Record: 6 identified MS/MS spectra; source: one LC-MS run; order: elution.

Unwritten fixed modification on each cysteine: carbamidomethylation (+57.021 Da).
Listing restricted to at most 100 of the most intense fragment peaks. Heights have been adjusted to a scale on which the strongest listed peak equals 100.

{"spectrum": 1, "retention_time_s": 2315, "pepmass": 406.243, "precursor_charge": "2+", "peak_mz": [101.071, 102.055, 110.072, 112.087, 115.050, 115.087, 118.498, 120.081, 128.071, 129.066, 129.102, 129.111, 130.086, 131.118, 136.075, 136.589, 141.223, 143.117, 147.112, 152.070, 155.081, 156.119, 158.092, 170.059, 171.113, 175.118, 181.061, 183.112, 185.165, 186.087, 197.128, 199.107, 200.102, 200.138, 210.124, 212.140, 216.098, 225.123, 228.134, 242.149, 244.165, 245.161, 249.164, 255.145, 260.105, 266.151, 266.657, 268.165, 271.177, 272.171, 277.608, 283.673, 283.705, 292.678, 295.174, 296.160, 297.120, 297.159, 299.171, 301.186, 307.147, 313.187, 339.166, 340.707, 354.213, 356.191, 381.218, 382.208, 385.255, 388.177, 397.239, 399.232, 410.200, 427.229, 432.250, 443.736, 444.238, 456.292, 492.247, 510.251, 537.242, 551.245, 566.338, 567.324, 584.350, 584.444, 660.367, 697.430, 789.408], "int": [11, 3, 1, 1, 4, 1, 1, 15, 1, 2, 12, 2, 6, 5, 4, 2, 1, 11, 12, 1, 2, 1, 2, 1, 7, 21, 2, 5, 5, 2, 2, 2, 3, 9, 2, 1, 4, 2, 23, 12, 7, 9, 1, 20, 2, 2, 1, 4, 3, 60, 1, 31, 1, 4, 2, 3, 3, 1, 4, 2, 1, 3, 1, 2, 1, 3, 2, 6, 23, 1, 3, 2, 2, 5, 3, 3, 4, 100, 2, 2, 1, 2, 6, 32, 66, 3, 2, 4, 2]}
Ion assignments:
| m/z | ion |
|---|---|
| 175.118 | y(1) |
| 272.171 | y(2) |
| 385.255 | y(3) |
| 456.292 | y(4) |
| 584.350 | y(5) |
| 292.678 | y(5)^2 |
| 697.430 | y(6) |
| 115.050 | b(2) |
| 228.134 | b(3) |
| 356.191 | b(4) |
| 427.229 | b(5) |
| 158.092 | y(1)-NH3 |
| 255.145 | y(2)-NH3 |
| 567.324 | y(5)-NH3 |
| 340.707 | y(6)-NH3^2 |
| 210.124 | b(3)-H2O |
| 339.166 | b(4)-NH3 |
| 410.200 | b(5)-NH3 |
| 200.138 | a(3) |
| 399.232 | a(5) |
| 397.239 | precursor-H2O^2 |
| 143.117 | internal GL-CO |
| 171.113 | internal GL |
| 200.102 | internal QA |
| 242.149 | internal LQ |
| 299.171 | internal GLQ |
| 313.187 | internal LQA |
| 101.071 | imm(Q) |
| 112.087 | imm(R-NH3) |
Best candidate: GGLQAIPR (confidence 99%)
Protein: Phosphofructokinase domain-containing protein (AXG93_3490s1000, A0A176W396)

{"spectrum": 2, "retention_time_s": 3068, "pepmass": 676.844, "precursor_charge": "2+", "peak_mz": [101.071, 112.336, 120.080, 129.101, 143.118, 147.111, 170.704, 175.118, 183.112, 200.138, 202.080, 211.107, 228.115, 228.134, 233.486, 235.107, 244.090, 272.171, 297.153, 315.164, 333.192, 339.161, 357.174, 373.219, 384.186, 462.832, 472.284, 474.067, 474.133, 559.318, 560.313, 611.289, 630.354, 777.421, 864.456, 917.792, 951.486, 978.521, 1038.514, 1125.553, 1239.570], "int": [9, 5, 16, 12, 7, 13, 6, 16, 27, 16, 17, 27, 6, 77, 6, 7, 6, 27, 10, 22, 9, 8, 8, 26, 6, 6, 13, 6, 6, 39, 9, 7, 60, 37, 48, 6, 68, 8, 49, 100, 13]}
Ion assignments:
| m/z | ion |
|---|---|
| 175.118 | y(1) |
| 272.171 | y(2) |
| 373.219 | y(3) |
| 472.284 | y(4) |
| 559.318 | y(5) |
| 630.354 | y(6) |
| 777.421 | y(7) |
| 864.456 | y(8) |
| 951.486 | y(9) |
| 1038.514 | y(10) |
| 1125.553 | y(11) |
| 228.134 | b(2) |
| 315.164 | b(3) |
| 611.289 | y(12)-H2O^2 |
| 211.107 | b(2)-NH3 |
| 297.153 | b(3)-H2O |
| 384.186 | b(4)-H2O |
| 200.138 | a(2) |
| 202.080 | internal NS |
| 235.107 | internal SF |
| 120.080 | imm(F) |
Best candidate: LNSSSSFASVTPR (confidence 99%)
Protein: ZZ-type domain-containing protein (AXG93_1962s1510, A0A176WEE7)

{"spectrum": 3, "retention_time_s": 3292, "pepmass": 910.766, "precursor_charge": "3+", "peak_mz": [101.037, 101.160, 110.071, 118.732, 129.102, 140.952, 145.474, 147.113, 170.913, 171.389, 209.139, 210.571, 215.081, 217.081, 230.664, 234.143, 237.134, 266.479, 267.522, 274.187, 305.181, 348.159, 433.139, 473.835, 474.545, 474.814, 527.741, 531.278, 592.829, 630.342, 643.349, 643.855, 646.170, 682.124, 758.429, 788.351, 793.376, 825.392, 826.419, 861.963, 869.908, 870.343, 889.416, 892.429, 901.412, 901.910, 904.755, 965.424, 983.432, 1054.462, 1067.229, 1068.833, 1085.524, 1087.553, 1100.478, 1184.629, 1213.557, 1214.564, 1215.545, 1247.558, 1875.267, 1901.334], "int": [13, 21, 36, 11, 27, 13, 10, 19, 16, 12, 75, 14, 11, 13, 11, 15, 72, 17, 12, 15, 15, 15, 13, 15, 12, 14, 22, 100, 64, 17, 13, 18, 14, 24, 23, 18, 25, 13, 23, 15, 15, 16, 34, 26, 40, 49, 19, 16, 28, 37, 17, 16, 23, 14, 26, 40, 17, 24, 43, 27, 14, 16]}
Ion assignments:
| m/z | ion |
|---|---|
| 147.113 | y(1) |
| 234.143 | y(2) |
| 305.181 | y(3) |
| 531.278 | y(5) |
| 630.342 | y(6) |
| 758.429 | y(7) |
| 1184.629 | y(11) |
| 592.829 | y(11)^2 |
| 643.349 | y(12)^2 |
| 1247.558 | y(23)^2 |
| 237.134 | b(2) |
| 870.343 | b(8) |
| 983.432 | b(9) |
| 1054.462 | b(10) |
| 527.741 | b(10)^2 |
| 1213.557 | b(22)^2 |
| 129.102 | y(1)-H2O |
| 965.424 | b(9)-H2O |
| 209.139 | a(2) |
| 904.755 | precursor-H2O^3 |
| 217.081 | internal SE |
| 110.071 | imm(H) |
| 643.855 | y(12)^2 iso1 |
Best candidate: HVSESENSLAM(+15.99)EDTPTEVKVPEASK (confidence 99%)

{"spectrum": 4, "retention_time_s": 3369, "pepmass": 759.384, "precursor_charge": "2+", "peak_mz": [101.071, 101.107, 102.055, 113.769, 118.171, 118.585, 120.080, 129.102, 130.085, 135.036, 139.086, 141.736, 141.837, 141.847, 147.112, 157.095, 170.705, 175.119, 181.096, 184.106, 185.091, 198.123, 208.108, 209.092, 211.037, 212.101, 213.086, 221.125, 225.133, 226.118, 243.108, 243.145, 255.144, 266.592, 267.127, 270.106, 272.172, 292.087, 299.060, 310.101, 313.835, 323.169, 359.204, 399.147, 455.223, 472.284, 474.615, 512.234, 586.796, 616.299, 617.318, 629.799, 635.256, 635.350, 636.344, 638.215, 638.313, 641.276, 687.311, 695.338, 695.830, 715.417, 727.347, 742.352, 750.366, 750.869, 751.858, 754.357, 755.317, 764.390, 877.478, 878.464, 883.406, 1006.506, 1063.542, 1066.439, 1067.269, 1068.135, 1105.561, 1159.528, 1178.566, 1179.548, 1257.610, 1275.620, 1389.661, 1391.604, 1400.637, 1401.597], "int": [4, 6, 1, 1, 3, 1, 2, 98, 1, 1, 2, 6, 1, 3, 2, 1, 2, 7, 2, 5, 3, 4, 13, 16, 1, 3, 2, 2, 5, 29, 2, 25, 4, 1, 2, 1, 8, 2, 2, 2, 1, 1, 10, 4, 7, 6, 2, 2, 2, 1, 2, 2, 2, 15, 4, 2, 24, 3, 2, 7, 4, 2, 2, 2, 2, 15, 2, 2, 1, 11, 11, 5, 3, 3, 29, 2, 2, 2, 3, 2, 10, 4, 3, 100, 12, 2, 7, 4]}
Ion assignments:
| m/z | ion |
|---|---|
| 175.119 | y(1) |
| 272.172 | y(2) |
| 359.204 | y(3) |
| 472.284 | y(4) |
| 635.350 | y(5) |
| 764.390 | y(6) |
| 877.478 | y(7) |
| 1063.542 | y(9) |
| 1178.566 | y(10) |
| 1275.620 | y(11) |
| 638.313 | y(11)^2 |
| 1389.661 | y(12) |
| 695.338 | y(12)^2 |
| 243.145 | b(2) |
| 455.223 | b(4) |
| 883.406 | b(8) |
| 255.144 | y(2)-NH3 |
| 1257.610 | y(11)-H2O |
| 629.799 | y(11)-NH3^2 |
| 225.133 | b(2)-H2O |
| 226.118 | b(2)-NH3 |
| 323.169 | b(3)-NH3 |
| 101.107 | a(1) |
| 750.869 | precursor-NH3^2 |
| 157.095 | internal SP-CO |
| 184.106 | internal NP-CO |
| 185.091 | internal SP |
| 212.101 | internal NP |
| 213.086 | internal PD |
| 270.106 | internal PDG |
| 512.234 | internal PDGEL |
| 641.276 | internal PDGELE |
| 102.055 | imm(E) |
Best candidate: KNPDGELEYLSPR (confidence 99%)

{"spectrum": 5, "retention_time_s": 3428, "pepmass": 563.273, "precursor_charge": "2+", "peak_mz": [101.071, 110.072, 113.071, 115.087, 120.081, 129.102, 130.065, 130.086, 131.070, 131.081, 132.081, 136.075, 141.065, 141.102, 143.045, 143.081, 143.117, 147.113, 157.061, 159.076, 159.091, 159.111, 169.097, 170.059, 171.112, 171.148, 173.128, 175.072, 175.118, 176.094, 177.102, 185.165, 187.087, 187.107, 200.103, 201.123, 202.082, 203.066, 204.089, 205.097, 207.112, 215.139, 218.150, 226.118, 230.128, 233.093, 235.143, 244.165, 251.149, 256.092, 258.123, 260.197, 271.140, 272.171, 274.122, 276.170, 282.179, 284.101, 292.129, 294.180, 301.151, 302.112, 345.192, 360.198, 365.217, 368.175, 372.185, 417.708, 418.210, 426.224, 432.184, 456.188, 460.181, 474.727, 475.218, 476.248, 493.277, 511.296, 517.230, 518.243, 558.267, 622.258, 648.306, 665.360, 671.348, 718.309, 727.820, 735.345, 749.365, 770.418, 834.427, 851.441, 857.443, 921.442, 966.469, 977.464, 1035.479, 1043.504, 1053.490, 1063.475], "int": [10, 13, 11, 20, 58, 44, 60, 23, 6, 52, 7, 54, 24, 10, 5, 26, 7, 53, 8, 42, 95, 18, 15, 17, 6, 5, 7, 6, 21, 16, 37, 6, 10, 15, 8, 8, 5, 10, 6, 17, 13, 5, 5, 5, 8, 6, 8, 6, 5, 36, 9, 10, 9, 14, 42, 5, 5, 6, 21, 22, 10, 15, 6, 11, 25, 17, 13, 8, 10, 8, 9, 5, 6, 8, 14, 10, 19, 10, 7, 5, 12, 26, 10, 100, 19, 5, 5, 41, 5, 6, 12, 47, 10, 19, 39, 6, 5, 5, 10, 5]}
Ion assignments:
| m/z | ion |
|---|---|
| 175.118 | y(1) |
| 360.198 | y(3) |
| 475.218 | y(4) |
| 622.258 | y(5) |
| 735.345 | y(6) |
| 368.175 | y(6)^2 |
| 417.708 | y(7)^2 |
| 921.442 | y(8) |
| 205.097 | b(2) |
| 292.129 | b(3) |
| 671.348 | y(6)-CH4SO |
| 718.309 | y(6)-NH3 |
| 770.418 | y(7)-CH4SO |
| 857.443 | y(8)-CH4SO |
| 187.087 | b(2)-H2O |
| 274.122 | b(3)-H2O |
| 177.102 | a(2) |
| 120.081 | imm(F) |
Best candidate: GFSVLM(+15.99)DANR (confidence 95%)
Apparently also in the isolation window: ASDWTAQAFK (2+), giving y(1) 147.113, b(2) 159.076, y(2) 294.180, y(3) 365.217, b(4) 460.181, y(4) 493.277, y(6) 665.360, y(7) 851.441, y(8) 966.469, y(9) 1053.490

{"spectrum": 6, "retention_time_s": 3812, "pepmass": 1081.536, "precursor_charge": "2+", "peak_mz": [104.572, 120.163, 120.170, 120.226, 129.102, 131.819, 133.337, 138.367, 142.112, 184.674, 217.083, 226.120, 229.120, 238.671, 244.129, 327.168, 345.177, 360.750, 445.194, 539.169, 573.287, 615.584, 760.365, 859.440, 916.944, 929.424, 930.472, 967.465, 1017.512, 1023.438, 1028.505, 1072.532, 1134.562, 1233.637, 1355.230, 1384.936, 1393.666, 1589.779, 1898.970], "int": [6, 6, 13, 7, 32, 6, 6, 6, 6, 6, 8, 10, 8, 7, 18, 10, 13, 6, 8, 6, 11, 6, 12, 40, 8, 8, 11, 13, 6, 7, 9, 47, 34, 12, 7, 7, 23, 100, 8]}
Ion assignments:
| m/z | ion |
|---|---|
| 760.365 | y(7) |
| 930.472 | y(9) |
| 1134.562 | y(11) |
| 1233.637 | y(12) |
| 1393.666 | y(13) |
| 1589.779 | y(15) |
| 859.440 | y(16)^2 |
| 916.944 | y(17)^2 |
| 967.465 | y(18)^2 |
| 229.120 | b(2) |
| 445.194 | b(4) |
| 573.287 | b(5) |
| 929.424 | b(8) |
| 1028.505 | b(9) |
| 1072.532 | precursor-H2O^2 |
| 217.083 | internal TD |
| 244.129 | internal DK |
| 327.168 | internal TDK-H2O |
| 345.177 | internal TDK |
Best candidate: EVTDKPVCVGFGISNGQQAR (confidence 90%)
Protein: Uncharacterized protein (AXG93_2584s1590, A0A176VJG6)

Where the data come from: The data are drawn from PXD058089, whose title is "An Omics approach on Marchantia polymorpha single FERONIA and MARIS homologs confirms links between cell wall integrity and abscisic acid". The sample was sourced from Marchantia polymorpha. The sample: run type: fraction series; material: thallus with rhizoids; pooled conditions: Tak-1, Tak-2, Mpfer-1, Mpmri-1; extract: strong cation exchange fractionation; fraction: SCX fraction 7. Enzymatic digestion was performed using trypsin. Instrument: Q Exactive Plus (fragmentation by HCD).